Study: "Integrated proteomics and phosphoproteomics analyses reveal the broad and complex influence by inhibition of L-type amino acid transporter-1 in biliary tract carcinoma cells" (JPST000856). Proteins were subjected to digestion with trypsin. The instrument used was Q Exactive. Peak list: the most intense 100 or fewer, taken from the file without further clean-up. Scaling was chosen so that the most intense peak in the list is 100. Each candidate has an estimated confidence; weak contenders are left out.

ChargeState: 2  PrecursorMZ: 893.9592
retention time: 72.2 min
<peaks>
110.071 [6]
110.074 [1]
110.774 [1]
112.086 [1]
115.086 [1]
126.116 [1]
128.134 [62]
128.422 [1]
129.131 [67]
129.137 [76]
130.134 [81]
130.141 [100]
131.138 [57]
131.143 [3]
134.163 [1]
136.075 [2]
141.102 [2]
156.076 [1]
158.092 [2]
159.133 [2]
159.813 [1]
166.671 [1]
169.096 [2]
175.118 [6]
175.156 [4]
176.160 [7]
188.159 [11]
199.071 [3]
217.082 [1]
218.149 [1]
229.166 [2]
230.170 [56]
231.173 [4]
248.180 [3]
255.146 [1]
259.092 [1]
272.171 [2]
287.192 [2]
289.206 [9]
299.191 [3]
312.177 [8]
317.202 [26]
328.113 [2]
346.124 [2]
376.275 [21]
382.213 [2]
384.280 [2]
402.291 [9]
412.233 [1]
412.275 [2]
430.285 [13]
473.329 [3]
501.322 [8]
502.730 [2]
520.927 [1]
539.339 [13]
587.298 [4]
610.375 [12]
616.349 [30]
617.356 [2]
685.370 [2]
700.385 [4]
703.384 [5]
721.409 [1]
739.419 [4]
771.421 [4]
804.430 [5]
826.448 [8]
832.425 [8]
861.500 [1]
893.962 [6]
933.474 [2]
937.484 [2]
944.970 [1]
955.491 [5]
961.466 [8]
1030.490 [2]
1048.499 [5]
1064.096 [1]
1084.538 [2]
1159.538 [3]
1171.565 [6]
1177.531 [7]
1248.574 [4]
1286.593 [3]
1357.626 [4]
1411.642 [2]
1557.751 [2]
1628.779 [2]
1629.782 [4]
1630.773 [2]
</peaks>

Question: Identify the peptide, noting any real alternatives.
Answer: (+229.16)-SIADSEESEAYK(+229.16)
Confidence: 99%

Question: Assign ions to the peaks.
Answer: 126.116 -> reporter ion, 128.134 -> reporter ion, 129.131 -> reporter ion, 129.137 -> reporter ion, 130.134 -> reporter ion, 130.141 -> reporter ion, 131.138 -> reporter ion, 131.143 -> reporter ion, 136.075 -> imm. Y, 199.071 -> int. SE-H2O, 217.082 -> int. SE, 230.170 -> intact tag, 231.173 -> intact tag 13C, 259.092 -> int. EE, 289.206 -> a1, 317.202 -> b1, 328.113 -> int. SEE-H2O, 346.124 -> int. SEE, 376.275 -> y1, 402.291 -> a2, 412.275 -> b2-H2O, 430.285 -> b2, 473.329 -> a3, 501.322 -> b3, 539.339 -> y2, 610.375 -> y3, 616.349 -> b4, 617.356 -> b4 13C, 685.370 -> b5-H2O, 703.384 -> b5, 721.409 -> y4-H2O, 739.419 -> y4, 804.430 -> a6, 826.448 -> y5, 832.425 -> b6, 893.962 -> precursor 2+, 933.474 -> a7, 937.484 -> y6-H2O, 955.491 -> y6, 961.466 -> b7, 1030.490 -> b8-H2O, 1048.499 -> b8, 1084.538 -> y7, 1159.538 -> b9-H2O, 1171.565 -> y8, 1177.531 -> b9, 1248.574 -> b10, 1286.593 -> y9, 1357.626 -> y10, 1411.642 -> b11

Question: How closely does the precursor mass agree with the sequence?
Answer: The theoretical value, m/z 893.9592, yields a relative error of 0.0 ppm.